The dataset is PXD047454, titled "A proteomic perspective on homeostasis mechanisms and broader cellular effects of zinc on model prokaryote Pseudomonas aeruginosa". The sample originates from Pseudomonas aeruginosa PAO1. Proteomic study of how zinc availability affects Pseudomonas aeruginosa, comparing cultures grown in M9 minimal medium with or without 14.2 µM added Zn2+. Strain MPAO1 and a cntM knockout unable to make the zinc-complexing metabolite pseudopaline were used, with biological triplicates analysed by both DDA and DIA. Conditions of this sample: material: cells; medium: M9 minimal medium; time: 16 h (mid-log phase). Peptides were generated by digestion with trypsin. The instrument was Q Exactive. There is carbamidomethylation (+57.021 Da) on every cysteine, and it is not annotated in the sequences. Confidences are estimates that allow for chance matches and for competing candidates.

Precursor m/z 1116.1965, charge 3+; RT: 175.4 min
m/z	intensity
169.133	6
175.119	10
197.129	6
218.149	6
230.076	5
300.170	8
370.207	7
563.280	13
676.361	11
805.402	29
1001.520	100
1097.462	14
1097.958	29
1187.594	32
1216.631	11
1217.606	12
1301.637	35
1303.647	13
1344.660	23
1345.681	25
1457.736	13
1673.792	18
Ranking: {"IWNAANFVIENTDGQDTGVNGEPVELSSVDR": "fairly confident, 90%"}
Modifications: none
Calculated monoisotopic mass: 3345.5749 Da
Precursor error: -2.2 ppm
Matched intensity: 66%
Cleavages seen: 10 of 30
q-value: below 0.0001
Protein's organism: Pseudomonas aeruginosa
Residues the ladder does not order: I1-W2, N3-Q15, D16-T17, G18-V19, G21-E22, P23-V24, S27-D30
Peak labels:
mz,ion
175.119,y1 +R
563.280,y5
676.361,y6 +L
805.402,y7 +E
1001.520,y9 +PV
1187.594,y11 +GE
1301.637,y12 +N
1457.736,y14 +GV
300.170,b2 +IW
1673.792,b15
169.133,int PV-CO
197.129,int PV